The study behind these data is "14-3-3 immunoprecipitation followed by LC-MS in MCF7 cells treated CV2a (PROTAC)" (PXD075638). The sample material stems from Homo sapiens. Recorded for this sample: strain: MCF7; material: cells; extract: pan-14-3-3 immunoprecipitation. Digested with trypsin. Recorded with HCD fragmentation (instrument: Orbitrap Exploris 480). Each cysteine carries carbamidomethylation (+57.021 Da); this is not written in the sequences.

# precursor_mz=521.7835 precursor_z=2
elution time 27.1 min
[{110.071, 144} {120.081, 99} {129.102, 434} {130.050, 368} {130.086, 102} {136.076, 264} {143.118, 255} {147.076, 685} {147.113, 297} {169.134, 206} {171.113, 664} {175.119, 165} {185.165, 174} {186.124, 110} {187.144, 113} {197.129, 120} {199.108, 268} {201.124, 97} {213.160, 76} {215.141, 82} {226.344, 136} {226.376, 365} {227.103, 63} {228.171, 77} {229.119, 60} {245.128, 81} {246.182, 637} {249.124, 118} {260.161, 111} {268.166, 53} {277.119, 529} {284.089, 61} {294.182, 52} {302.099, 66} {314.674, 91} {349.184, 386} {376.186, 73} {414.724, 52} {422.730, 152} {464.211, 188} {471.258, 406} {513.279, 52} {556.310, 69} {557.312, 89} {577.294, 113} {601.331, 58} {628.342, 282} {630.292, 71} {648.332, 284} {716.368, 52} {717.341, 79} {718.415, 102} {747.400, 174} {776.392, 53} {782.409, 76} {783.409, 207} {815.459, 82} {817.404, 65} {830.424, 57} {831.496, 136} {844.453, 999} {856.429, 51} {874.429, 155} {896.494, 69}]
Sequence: TPPVALN[Deamidated]SSR, confident, 99%
Modifications: deamidation on N7
Chemical formula: C44H75N13O16
Monoisotopic mass: 1041.5455 Da
Precursor error: +6.7 ppm
Share of listed intensity explained: 34%
Source protein: Serine/arginine repetitive matrix protein 2 (SRRM2, Q9UQ35)
Position in protein: 2104-2113
Protein's organism: Homo sapiens
Precursor neutral mass: 1041.552 Da
What each peak is: 844.45 = y8+, 171.11 = a2+, 471.26 = y9++, 349.18 = y3+, 648.33 = y6+, 199.11 = b2+, 464.21 = y4+, 747.40 = y7+, 175.12 = y1+, 422.73 = y8++, 577.29 = y5+, 245.13 = y2-NH3+, 268.17 = a3+, 294.18 = PPV internal